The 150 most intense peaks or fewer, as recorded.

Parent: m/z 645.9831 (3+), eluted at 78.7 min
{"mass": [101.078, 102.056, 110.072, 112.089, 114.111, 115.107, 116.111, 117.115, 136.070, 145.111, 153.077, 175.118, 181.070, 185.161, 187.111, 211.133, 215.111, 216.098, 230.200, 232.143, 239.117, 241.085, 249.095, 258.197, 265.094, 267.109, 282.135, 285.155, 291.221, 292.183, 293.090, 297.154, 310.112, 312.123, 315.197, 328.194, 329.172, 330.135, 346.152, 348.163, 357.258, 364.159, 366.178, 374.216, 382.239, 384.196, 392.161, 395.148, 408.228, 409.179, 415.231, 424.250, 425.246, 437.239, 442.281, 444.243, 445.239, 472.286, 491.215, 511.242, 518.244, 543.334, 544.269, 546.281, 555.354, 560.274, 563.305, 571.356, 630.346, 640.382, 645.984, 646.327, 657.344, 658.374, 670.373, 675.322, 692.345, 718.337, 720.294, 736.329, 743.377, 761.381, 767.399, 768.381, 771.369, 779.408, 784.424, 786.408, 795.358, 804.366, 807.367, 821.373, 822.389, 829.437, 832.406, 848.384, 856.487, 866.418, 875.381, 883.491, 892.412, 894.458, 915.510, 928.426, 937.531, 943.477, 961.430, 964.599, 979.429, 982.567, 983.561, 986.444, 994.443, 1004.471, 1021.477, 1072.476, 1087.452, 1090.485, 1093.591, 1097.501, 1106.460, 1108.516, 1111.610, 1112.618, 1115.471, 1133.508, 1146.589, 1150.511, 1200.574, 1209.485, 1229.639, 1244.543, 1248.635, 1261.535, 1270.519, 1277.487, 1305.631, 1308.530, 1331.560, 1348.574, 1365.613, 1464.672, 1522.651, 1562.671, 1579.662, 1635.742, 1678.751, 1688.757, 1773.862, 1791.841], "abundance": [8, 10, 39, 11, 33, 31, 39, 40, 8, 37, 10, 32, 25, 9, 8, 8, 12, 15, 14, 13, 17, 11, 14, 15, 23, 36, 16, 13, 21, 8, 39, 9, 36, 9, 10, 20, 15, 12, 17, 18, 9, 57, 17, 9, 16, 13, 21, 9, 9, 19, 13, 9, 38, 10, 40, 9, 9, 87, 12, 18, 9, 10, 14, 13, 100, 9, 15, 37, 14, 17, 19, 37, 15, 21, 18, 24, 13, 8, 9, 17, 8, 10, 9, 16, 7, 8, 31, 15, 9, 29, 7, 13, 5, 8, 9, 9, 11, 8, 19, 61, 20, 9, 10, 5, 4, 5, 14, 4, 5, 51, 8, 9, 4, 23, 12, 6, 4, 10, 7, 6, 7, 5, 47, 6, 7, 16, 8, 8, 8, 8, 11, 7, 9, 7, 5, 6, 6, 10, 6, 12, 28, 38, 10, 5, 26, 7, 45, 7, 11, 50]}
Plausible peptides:
1) (itraq4)-IVDVSQEEAEEMTRR (99%)
Elemental formula: C76[13C]3H134N23[15N]O30S
Calculated monoisotopic mass: 1934.9489 Da
Precursor mass error: -11.1 ppm
Matched intensity: 26%
Bond coverage: 10 of 14
Taxon: Acidithiobacillus ferrooxidans
Order taken from the database: S5-Q6, A9-E10, M12-R14
Assigned peaks: 175.118 = y1 | 563.305 = y4 | 692.345 = y5 | 892.412 = y7 | 1021.477 = y8 | 511.242 = y8²⁺ | 1150.511 = y9 | 1365.613 = y11 | 1464.672 = y12 | 1678.751 = y14 | 258.197 = b1 | 357.258 = b2 | 472.286 = b3 | 571.356 = b4 | 546.281 = y4-NH3 | 675.322 = y5-NH3 | 804.366 = y6-NH3 | 1133.508 = y9-NH3 | 1261.535 = y10-NH3 | 1348.574 = y11-NH3 | 1562.671 = y13-NH3 | 640.382 = b5-H2O | 230.200 = a1 | 102.056 = immonium E | 114.111 = reporter ion | 115.107 = reporter ion | 116.111 = reporter ion | 117.115 = reporter ion

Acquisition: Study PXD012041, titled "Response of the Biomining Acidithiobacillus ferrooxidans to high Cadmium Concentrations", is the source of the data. Organism: Acidithiobacillus ferrooxidans ATCC 53993. The peptides come from proteins digested with trypsin. Acquisition instrument: TripleTOF 5600.